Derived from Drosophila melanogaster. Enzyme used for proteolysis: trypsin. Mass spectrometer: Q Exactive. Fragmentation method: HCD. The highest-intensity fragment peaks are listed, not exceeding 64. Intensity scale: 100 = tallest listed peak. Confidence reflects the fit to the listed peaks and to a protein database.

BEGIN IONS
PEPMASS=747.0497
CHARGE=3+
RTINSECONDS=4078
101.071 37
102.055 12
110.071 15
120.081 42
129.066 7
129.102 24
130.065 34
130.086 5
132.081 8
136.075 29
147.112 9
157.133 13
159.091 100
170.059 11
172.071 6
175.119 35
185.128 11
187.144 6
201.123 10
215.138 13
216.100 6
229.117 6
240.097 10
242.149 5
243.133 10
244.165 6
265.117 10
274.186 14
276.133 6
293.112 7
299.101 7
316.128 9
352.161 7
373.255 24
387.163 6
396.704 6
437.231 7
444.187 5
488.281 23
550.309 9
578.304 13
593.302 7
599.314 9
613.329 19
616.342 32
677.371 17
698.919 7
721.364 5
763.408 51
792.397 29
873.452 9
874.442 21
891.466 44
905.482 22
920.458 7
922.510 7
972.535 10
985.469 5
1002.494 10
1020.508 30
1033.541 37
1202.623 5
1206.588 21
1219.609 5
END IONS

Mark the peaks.
y1 at 175.119 | y2 at 274.186 | y3 at 373.255 | y4 at 488.281 | y5 at 616.342 | y6 at 763.408 | y7 at 891.466 | y8 at 1020.508 | y9 at 1206.588 | b2 at 185.128 | b5 at 578.304 | b6 at 677.371 | b7 at 792.397 | b7^2 at 396.704 | b8 at 905.482 | b9 at 1033.541 | b10 at 1219.609 | y5-NH3 at 599.314 | y7-H2O at 873.452 | y7-NH3 at 874.442 | y7-H2O^2 at 437.231 | y8-H2O at 1002.494 | a2 at 157.133 | a5 at 550.309 | int. DL-CO at 201.123 | int. DL at 229.117 | int. LQ at 242.149 | int. QF at 276.133 | int. WE at 316.128 | int. HVD at 352.161 | int. QWE at 444.187 | imm(Q) at 101.071 | imm(E) at 102.055 | imm(H) at 110.071 | imm(F) at 120.081 | imm(W) at 159.091

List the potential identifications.
LAQQHVDLQWEQFQDVVR
Assignment confidence: 99%

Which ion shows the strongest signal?
The ion imm(W) accounts for m/z 159.091: the immonium ion of tryptophan.

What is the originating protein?
Nuclear pore complex protein Nup214 (Nup214, Q9W1X4), residues 731 to 748.

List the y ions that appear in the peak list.
y1, y2, y3, y4, y5, y6, y7, y8 and y9.